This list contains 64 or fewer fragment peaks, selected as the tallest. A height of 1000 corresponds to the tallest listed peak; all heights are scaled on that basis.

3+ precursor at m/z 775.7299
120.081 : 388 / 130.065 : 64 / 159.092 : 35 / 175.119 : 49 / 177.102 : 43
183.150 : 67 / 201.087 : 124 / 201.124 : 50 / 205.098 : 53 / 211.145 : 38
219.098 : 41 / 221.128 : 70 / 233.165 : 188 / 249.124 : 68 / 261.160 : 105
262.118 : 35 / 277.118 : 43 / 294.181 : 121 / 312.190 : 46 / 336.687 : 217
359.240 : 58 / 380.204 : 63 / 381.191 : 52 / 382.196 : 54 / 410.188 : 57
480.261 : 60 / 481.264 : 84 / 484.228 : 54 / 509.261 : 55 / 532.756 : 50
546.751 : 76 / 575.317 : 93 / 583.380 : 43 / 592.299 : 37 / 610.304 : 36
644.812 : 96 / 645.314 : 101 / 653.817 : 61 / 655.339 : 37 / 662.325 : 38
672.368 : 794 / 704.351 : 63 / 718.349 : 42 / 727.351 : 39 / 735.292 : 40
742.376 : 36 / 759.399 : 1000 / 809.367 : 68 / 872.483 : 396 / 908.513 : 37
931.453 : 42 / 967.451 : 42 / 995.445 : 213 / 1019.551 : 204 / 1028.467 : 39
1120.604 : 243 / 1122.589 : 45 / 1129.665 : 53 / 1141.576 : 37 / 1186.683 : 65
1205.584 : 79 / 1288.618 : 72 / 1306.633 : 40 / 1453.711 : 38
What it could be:
1. FLTYHM[Oxidation]WPLTFLSPSELAR (prob. 0.99)
Chemical formula: C111H161N25O28S
Calculated monoisotopic mass: 2324.1664 Da
Mass error: +0.6 ppm
Explained intensity: 80%
Bonds covered: 13 of 18
Annotated peaks: y1 175.119 | y3 359.240 | y5 575.317 | y6 672.368 | y6++ 336.687 | y7 759.399 | y7++ 380.204 | y8 872.483 | y9 1019.551 | y10 1120.604 | b2 261.160 | b5 662.325 | b6 809.367 | b7 995.445 | b8++ 546.751 | b9 1205.584 | b10 1306.633 | b10++ 653.817 | b11 1453.711 | b11++ 727.351 | y6-NH3 655.339 | y7-NH3 742.376 | b7-CH4SO 931.453 | b9-CH4SO 1141.576 | b10-H2O 1288.618 | b10-H2O++ 644.812 | b11-H2O++ 718.349 | a2 233.165 | a7 967.451 | int(PL-CO) 183.150 | int(LS) 201.124 | int(PL) 211.145 | int(TF-CO) 221.128 | int(TF) 249.124 | int(PLT-H2O) 294.181 | int(PLT) 312.190 | immonium F 120.081 | immonium W 159.092 | b10-H2O++ 13C 645.314

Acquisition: The sample was prepared from Homo sapiens. Proteins were subjected to digestion with trypsin. Fragmentation was carried out by HCD.